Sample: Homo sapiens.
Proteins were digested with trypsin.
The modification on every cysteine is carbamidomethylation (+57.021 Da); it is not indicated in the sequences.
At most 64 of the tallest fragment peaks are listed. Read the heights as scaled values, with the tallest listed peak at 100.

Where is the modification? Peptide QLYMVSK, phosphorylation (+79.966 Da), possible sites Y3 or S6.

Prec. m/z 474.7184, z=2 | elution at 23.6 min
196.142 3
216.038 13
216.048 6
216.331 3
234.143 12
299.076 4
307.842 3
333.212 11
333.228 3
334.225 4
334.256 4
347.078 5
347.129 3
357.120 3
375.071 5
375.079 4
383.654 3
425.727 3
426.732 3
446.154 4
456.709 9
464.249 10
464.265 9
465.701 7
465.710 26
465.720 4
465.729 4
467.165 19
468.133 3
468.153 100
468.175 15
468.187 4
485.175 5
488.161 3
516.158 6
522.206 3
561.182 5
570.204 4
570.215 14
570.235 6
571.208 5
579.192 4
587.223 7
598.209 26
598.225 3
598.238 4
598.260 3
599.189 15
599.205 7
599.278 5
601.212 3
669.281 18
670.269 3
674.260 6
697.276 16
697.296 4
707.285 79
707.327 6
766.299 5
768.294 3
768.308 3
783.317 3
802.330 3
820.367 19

QLY[+79.9663]MVSK, modified at Y3. When tested against y2 at 234.143, y3 at 333.212 and y4 at 464.249, the placement at Y3 holds and the placement at S6 does not.

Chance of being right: 99%
Peak labels:
ion	m/z
y2	234.143
y3	333.212
int. LY[+79.9663]	357.120
int. Y[+79.9663]M	375.079
p-H3PO4 2+	425.727
y4	464.249
p-H2O 2+	465.710
b3-H2O	467.165
b3-NH3	468.153
b3	485.175
int. LY[+79.9663]M	488.161
int. LY[+79.9663]MV	587.223
b4-H2O	598.209
b4-NH3	599.189
b5-H2O	697.276
y5	707.285
b6	802.330
y6	820.367